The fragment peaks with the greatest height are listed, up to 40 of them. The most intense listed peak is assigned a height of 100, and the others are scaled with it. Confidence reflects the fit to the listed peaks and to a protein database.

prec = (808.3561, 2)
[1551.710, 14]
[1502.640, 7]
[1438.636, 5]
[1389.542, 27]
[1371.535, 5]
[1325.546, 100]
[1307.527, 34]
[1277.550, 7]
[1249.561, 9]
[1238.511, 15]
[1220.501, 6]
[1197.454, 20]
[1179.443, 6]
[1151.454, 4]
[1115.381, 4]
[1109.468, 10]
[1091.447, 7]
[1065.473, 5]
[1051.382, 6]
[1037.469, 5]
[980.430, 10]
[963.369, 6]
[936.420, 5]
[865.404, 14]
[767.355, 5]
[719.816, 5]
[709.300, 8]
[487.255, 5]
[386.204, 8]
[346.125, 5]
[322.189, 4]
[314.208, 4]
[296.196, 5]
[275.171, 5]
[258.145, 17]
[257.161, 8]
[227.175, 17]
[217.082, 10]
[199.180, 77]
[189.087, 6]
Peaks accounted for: 1389.542 [y11] | 1502.640 [y12 +I] | 227.175 [b2 +LI] | 1109.468 [y9-CH4SO] | 1325.546 [y11-CH4SO] | 1371.535 [y11-H2O] | 199.180 [a2]
Top candidate: LIESM[+15.9949]EEFDEETK
Match probability: 60%
Other contenders: none close

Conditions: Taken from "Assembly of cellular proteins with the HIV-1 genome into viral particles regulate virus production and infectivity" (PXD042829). The sample originates from Homo sapiens. Experimental condition: strain: SupT1; material: Flag immunoprecipitate from cell lysate. For digestion, trypsin was used. Instrument | Q Exactive. These are deconvoluted peaks, so an ion of higher charge, the precursor included, can appear at its 1+ m/z.